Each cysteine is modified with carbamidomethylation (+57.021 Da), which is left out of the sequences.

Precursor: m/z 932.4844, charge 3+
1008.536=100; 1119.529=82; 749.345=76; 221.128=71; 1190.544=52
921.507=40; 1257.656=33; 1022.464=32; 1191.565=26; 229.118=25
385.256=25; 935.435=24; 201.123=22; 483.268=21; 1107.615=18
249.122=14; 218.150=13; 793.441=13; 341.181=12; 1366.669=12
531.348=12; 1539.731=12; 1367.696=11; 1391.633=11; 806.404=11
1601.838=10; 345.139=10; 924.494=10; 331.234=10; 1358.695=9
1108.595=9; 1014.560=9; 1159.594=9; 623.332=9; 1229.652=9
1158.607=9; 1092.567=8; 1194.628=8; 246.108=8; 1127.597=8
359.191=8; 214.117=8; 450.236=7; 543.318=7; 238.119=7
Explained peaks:
y2-NH3: 201.12
y2: 218.15
a2: 221.13
internal LD: 229.12
b2: 249.12
y3: 331.23
internal TAGD: 345.14
y5: 531.35
y7: 793.44
y9: 921.51
y10: 1008.54
y11: 1107.62
b12: 1158.61
y24-H2O 2+: 1159.59
y12: 1194.63
b13: 1257.66
b14: 1358.70
y14: 1366.67
Rank 1: TFGGPGIRLDSGVTAGDSVSGAFDSLLAK
Assignment confidence: highly likely
Also possible: n/a
Formula: C122H195N33O42 | Calculated mass: 2794.4137 Da | Mass error: +6.3 ppm | Intensity explained: 45%

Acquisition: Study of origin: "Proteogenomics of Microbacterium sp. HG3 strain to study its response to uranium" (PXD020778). The biological source of the sample is Microbacterium sp. Recorded for this sample: strain: HG3. Proteins were digested with trypsin. Instrument for these spectra: Q Exactive HF.